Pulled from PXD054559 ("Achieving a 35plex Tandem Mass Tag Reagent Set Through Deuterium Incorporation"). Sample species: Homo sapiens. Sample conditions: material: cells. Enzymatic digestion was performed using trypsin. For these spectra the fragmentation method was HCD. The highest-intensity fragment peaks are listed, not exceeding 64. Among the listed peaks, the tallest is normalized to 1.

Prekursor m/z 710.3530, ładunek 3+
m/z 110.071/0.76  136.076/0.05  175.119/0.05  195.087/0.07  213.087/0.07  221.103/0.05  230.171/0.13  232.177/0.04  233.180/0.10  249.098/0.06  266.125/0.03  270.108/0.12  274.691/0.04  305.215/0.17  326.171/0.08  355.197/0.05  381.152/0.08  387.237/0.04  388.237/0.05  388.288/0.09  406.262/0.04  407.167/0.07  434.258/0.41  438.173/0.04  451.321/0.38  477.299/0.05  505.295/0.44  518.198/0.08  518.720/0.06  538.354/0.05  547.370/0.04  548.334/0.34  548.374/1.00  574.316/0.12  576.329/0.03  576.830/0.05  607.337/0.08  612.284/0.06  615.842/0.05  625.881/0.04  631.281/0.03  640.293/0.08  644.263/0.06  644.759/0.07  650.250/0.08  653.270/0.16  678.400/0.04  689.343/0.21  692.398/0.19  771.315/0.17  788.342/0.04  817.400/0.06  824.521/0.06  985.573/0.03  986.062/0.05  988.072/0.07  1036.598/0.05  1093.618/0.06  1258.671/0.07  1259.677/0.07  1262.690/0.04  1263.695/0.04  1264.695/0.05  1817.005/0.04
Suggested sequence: (tmtpro)-EAC(triox)DQHGPDLYPK(tmtpro)
Reliability: 0.90
Runners-up: none in contention
Modified residues: a TMTpro tag on the N-terminus, trioxidation on C3 and a TMTpro tag on K13; Mass error: -1.0 ppm; Share of listed intensity explained: 64%; Bonds covered: 9 of 12; Protein match: Oxygen-dependent coproporphyrinogen-III oxidase, mitochondrial (CPOX, P36551); Residues: 302-314; Species: Homo sapiens; Neutral mass: 2128.037 Da; Stretches of unproven order: C3-D4, P8-D9, L10-Y11
Peaks accounted for:
immonium H	110.071
immonium Y	136.076
internal-HG	195.087
internal-PD	213.087
internal-QH	266.125
internal-GPD	270.108
y2++	274.691
cleaved tag	305.215
internal-PDL	326.171
internal-DQH	381.152
a1	406.262
internal-HGPD	407.167
b1	434.258
internal-DQHG	438.173
y1	451.321
a2	477.299
b2	505.295
b6++	518.720
y2	548.374
y8-NH3++	607.337
y8++	615.842
b9-H2O++	644.263
b9-NH3++	644.759
b9++	653.270
b4	771.315
y4	824.521
y6	1036.598
y7	1093.618